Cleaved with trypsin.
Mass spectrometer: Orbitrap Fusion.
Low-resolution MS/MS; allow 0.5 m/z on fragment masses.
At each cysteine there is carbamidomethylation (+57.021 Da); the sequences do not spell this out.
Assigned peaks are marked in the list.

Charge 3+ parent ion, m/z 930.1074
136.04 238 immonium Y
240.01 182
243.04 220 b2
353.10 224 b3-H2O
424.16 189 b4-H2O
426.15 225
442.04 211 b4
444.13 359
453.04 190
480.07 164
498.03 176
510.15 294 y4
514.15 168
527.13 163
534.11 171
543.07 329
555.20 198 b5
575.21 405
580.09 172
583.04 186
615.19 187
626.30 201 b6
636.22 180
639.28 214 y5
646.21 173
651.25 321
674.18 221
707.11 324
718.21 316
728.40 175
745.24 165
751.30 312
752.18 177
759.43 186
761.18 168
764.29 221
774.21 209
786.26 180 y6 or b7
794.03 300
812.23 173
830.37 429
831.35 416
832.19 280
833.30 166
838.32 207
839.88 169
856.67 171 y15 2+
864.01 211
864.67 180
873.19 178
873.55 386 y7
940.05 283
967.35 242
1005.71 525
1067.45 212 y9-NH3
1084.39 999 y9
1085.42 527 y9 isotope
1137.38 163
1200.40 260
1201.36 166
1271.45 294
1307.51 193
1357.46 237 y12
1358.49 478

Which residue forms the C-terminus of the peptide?
The residue is lysine (K).

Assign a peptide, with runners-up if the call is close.
1. LEQAIACYQQLISADPNSFEAYEK | 99%